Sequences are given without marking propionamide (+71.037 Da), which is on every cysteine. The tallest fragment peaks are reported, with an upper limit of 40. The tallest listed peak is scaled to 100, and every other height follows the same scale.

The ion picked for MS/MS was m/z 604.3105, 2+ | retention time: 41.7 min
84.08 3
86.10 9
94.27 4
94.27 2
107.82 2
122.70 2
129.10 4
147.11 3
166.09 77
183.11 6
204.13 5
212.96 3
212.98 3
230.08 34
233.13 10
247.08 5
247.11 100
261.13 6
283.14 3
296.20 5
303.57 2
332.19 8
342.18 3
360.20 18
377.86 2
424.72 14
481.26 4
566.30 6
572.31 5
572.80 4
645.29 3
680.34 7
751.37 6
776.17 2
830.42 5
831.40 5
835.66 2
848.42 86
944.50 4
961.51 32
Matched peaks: {"immonium K-NH3": 84.08, "immonium L/I": 86.10, "y1-H2O": 129.10, "y1": 147.11, "b2-CH4SO": 183.11, "y2": 204.13, "int(M[Oxidation]L-CO)": 233.13, "b2": 247.11, "int(M[Oxidation]L)": 261.13, "int(PAN)": 283.14, "b3-CH4SO": 296.20, "y3": 332.19, "b3-H2O": 342.18, "b3": 360.20, "y8 2+": 424.72, "y9 2+": 481.26, "y5": 566.30, "p-CH4SO 2+": 572.31, "y6": 680.34, "y7": 751.37, "y8-H2O": 830.42, "y8-NH3": 831.40, "y8": 848.42, "y9": 961.51}
Sequence: VM[Oxidation]LPANSFQGK
Certainty: 0.99
Theoretical neutral mass: 1206.6067 Da | Precursor mass error: -0.2 ppm | Share of listed intensity explained: 70% | Bond coverage: 8 of 10 | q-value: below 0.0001 | From protein: 2,4-dienoyl-CoA reductase [(3E)-enoyl-CoA-producing], mitochondrial (DECR1, A0A3Q1LNW7) | Protein's organism: Bos taurus | Precursor neutral mass: 1206.606 Da

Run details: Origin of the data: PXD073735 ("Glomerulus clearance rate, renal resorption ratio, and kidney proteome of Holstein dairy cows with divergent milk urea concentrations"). The biological material was derived from Bos taurus. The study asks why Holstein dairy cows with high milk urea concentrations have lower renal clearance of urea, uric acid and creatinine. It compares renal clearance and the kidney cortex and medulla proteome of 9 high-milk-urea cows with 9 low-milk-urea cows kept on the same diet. Conditions of this sample: strain: German Holstein; material: kidney cortex and medulla; medium: total mixed ration, 15% crude protein. The peptides come from proteins digested with trypsin. These spectra were measured on Q Exactive HF.